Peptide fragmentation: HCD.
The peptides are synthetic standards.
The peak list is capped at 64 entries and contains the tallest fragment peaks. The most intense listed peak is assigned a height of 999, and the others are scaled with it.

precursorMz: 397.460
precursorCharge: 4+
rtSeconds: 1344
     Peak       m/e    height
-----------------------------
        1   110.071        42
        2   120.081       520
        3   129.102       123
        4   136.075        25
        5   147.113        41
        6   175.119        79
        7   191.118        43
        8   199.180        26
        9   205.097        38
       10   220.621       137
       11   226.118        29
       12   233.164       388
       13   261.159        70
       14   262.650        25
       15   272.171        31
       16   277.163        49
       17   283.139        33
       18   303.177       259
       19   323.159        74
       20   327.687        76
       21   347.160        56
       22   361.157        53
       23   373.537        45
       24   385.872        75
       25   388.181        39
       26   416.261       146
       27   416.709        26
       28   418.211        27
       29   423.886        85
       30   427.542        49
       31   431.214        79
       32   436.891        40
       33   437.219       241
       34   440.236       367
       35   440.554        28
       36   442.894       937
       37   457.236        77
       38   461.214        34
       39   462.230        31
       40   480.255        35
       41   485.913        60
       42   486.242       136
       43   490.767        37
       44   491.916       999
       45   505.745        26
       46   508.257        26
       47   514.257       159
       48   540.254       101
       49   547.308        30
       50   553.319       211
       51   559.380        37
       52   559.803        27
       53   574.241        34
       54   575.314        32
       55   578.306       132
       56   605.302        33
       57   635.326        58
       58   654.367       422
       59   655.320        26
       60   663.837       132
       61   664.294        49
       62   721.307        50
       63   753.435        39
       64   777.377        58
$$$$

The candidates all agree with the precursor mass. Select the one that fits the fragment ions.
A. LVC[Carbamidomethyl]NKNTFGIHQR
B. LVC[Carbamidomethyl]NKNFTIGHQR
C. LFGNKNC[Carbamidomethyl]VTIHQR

C
The b and y ions that match come to 7 for A, 5 for B and 19 for C.

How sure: confident, 99%
Peak assignments:
  175.119 y1
  303.177 y2
  440.236 y3
  220.621 y3 2+
  553.319 y4
  277.163 y4 2+
  654.367 y5
  327.687 y5 2+
  753.435 y6
  457.236 y7 2+
  514.257 y8 2+
  578.306 y9 2+
  385.872 y9 3+
  635.326 y10 2+
  423.886 y10 3+
  663.837 y11 2+
  442.894 y11 3+
  491.916 y12 3+
  261.159 b2
  505.745 y8-NH3 2+
  655.320 y11-NH3 2+
  233.164 a2
  205.097 int. FG
  480.255 int. TIHQ
  110.071 immonium H
  120.081 immonium F